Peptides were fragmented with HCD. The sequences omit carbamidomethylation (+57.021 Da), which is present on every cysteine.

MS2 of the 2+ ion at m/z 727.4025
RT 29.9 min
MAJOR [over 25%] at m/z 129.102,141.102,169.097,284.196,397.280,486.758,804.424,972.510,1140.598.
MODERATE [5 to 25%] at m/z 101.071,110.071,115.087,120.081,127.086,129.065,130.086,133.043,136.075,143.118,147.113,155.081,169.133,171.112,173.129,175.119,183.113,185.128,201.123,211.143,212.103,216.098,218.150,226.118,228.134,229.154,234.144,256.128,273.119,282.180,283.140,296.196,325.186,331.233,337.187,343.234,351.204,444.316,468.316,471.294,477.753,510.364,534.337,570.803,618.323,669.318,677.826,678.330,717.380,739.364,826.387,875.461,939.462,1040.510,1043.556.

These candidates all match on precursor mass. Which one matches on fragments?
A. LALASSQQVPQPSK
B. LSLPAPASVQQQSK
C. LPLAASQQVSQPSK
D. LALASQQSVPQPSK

B fits best. Matched fragment ions of the b and y series: 3 for A, 12 for B, 3 for C and 3 for D.

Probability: 99%
Identified fragments:
101.071  imm. Q
129.102  y(1)-18
130.086  y(1)-17
147.113  y(1)
173.129  a(2)
183.113  b(2)-18
201.123  b(2)
234.144  y(2)
256.128  PAS internal
282.180  LPA internal
296.196  b(3)-18
337.187  PAPA internal
477.753  y(9)-18^2
486.758  y(9)^2
570.803  y(11)^2
618.323  y(5)
717.380  y(6)
804.424  y(7)
875.461  y(8)
972.510  y(9)
1043.556  y(10)
1140.598  y(11)